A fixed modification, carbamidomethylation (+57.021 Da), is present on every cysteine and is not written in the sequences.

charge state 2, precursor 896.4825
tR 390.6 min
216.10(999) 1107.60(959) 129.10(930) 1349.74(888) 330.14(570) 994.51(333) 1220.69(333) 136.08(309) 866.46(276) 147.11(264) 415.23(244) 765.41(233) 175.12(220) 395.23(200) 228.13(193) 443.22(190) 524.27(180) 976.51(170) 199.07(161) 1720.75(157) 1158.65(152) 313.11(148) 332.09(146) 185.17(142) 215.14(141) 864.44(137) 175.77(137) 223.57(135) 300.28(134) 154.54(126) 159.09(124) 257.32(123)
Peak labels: {"147.11": "y1", "395.23": "y3", "524.27": "y4", "765.41": "y6", "866.46": "y7", "994.51": "y8", "1107.60": "y9", "1220.69": "y10", "1349.74": "y11", "216.10": "b2", "330.14": "b3", "443.22": "b4", "129.10": "y1-18", "976.51": "y8-18", "199.07": "b2-17", "313.11": "b3-17", "415.23": "a4", "215.14": "int. TL", "228.13": "int. NL"}
Possible peptides:
#1 TNNLEILQTLQEFTK: firm, 99%
Elemental formula: C79H130N20O27
Theoretical neutral mass: 1790.9414 Da
Error: +5.0 ppm
Share of listed intensity explained: 78%
Precursor neutral mass: 1790.950 Da
Order not fixed by the main ion series: T1-N2, L10-Q11, F13-T14

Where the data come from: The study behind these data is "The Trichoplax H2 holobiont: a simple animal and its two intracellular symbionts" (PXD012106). The sample was prepared from Trichoplax sp. H2. Sample conditions: material: whole animals. Digestion of the proteins employed trypsin. Spectra were acquired by HCD fragmentation; the instrument was Q Exactive.